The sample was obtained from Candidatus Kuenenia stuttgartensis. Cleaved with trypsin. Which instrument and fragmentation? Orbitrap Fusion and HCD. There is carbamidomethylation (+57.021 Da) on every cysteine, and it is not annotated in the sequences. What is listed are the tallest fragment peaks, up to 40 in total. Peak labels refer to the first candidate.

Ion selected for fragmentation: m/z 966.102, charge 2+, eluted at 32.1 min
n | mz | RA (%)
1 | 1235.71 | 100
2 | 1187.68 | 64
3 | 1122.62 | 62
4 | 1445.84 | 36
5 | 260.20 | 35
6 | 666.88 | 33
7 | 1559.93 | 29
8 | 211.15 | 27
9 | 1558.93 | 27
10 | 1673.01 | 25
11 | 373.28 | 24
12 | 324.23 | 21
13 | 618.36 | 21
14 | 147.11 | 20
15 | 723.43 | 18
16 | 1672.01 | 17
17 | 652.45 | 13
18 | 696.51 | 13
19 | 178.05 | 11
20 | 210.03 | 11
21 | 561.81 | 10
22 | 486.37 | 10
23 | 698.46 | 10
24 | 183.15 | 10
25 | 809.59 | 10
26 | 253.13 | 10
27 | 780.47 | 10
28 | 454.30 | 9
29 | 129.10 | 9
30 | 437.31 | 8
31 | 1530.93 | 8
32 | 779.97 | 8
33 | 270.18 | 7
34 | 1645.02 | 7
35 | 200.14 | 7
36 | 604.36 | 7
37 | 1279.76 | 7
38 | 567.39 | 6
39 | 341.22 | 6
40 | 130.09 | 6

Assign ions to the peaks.
m/z 147.11: y1
m/z 260.20: y2
m/z 373.28: y3
m/z 486.37: y4
m/z 696.51: y6
m/z 809.59: y7
m/z 1279.76: y11
m/z 270.18: b3
m/z 652.45: b6
m/z 1122.62: b10
m/z 561.81: b10^2
m/z 1235.71: b11
m/z 618.36: b11^2
m/z 666.88: b12^2
m/z 1445.84: b13
m/z 723.43: b13^2
m/z 1558.93: b14
m/z 779.97: b14^2
m/z 1672.01: b15
m/z 129.10: y1-H2O
m/z 130.09: y1-NH3
m/z 1530.93: y13-H2O
m/z 183.15: int(IP-CO)
m/z 211.15: int(IP)
m/z 324.23: int(IPL)
m/z 437.31: int(IPLI)
m/z 780.47: b14^2+i
m/z 1559.93: b14+i
m/z 1673.01: b15+i

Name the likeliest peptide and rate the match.
AVVLLRPEEDIPLIIIK
Assignment confidence: near certain